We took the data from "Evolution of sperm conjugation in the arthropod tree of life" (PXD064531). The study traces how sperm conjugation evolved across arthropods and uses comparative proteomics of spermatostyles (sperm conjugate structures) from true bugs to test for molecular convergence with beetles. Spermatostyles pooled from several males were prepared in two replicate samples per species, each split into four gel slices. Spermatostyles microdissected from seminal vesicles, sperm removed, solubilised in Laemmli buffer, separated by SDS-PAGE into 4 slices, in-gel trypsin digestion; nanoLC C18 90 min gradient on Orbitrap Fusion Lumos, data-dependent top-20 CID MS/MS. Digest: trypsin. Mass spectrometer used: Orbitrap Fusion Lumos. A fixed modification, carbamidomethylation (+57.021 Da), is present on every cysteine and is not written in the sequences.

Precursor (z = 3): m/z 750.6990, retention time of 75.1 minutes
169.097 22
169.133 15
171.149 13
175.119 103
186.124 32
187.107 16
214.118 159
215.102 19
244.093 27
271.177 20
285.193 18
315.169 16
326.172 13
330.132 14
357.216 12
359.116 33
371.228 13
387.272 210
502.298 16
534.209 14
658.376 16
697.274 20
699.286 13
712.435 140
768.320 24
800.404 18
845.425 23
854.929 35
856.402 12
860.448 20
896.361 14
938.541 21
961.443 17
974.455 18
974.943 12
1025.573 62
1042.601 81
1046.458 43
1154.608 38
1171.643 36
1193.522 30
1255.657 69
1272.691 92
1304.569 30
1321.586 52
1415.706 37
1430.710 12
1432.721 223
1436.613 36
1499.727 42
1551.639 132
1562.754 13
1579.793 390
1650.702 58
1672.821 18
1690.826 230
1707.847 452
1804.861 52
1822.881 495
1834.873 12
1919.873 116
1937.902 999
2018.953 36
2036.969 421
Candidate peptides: {"GGVVDDQFCTESSRPLDVIR": "99%"}
Mods: only the fixed ones
Formula: C94H152N28O34S
Share of listed intensity explained: 83%
Peak assignments:
y16	1937.902
y15	1822.881
y14	1707.847
y17	2036.969
y13	1579.793
y14-NH3	1690.826
y12	1432.721
y3	387.272
b3	214.118
y6	712.435
y1	175.119
y11	1272.691
y9	1042.601
y11-NH3	1255.657
y9-NH3	1025.573
y15-H2O	1804.861
y10-NH3	1154.608
y12-NH3	1415.706
y10	1171.643
y17-H2O	2018.953
a3	186.124
int. DQ	244.093
y14-H2O(2+)	845.425
y8-NH3	938.541
y2-NH3	271.177
int. VD	215.102
y4	502.298
int. VD-CO	187.107
int. VDD	330.132
int. PLD	326.172
y13-NH3	1562.754